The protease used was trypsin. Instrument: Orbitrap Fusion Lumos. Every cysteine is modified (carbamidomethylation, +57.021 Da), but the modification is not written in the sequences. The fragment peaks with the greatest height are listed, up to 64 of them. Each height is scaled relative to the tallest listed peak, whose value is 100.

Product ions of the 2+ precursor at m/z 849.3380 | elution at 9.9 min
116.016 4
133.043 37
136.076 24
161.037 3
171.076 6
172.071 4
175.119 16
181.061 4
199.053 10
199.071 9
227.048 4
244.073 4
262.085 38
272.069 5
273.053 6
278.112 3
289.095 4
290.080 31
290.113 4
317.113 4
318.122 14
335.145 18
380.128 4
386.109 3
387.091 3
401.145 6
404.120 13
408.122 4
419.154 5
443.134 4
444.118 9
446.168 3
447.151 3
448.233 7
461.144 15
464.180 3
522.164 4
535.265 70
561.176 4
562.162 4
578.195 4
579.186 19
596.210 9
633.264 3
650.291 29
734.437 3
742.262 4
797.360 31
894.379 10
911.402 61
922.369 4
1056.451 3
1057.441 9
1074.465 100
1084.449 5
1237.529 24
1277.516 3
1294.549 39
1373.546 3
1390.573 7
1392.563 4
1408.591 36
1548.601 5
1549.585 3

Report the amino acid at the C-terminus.
R, that is, arginine.

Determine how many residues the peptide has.
Residues: 13.

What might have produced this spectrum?
CENGYYNFDSICR 99%

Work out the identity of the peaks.
133.043 is a1, 136.076 is Imm-Y, 172.071 is internal NG, 175.119 is y1, 262.085 is a2, 272.069 is b2-H2O, 278.112 is internal YN, 290.080 is b2, 318.122 is y2-NH3, 386.109 is b3-H2O, 404.120 is b3, 443.134 is b4-H2O, 444.118 is b4-NH3, 448.233 is y3, 461.144 is b4, 464.180 is internal ENGY, 535.265 is y4, 633.264 is y5-NH3, 650.291 is y5, 797.360 is y6, 894.379 is y7-NH3, 911.402 is y7, 1056.451 is y8-H2O, 1057.441 is y8-NH3, 1074.465 is y8, 1237.529 is y9, 1277.516 is y10-NH3, 1294.549 is y10, 1390.573 is y11-H2O, 1408.591 is y11